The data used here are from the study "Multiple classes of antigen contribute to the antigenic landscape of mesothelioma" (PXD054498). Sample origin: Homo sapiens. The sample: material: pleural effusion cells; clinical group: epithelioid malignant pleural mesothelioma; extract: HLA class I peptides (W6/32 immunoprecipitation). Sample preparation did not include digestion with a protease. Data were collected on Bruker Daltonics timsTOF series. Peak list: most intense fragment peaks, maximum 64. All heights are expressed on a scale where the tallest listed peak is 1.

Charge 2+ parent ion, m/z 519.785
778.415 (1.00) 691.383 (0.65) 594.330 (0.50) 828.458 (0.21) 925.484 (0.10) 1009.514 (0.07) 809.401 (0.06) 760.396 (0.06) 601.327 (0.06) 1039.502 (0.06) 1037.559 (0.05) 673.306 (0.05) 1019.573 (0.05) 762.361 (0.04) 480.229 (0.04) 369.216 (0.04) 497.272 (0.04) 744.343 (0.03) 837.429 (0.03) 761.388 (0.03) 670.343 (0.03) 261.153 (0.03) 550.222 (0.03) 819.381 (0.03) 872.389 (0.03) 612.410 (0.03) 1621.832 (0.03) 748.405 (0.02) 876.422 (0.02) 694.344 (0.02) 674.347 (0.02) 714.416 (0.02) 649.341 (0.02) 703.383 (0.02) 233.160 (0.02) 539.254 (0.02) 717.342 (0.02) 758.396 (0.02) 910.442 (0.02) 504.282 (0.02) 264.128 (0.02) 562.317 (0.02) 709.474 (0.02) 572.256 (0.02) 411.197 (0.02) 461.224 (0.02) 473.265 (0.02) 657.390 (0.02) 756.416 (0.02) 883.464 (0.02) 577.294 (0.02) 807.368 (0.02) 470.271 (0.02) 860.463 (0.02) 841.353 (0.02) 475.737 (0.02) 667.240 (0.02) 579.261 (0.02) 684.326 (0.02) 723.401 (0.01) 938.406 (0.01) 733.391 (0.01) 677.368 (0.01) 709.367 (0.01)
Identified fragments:
369.22: y3
497.27: y4
594.33: y5
691.38: y6
778.42: y7
261.15: b2
670.34: b6
480.23: y4-NH3
577.29: y5-NH3
674.35: y6-NH3
760.40: y7-H2O
761.39: y7-NH3
233.16: a2
Candidate: FISPPQPPR
Certainty: 99%
Formula: C49H75N13O12
Cleavages seen: 5 of 8
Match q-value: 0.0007
Neutral mass: 1037.555 Da
Order not fixed by the main ion series: F1-I2, P7-R9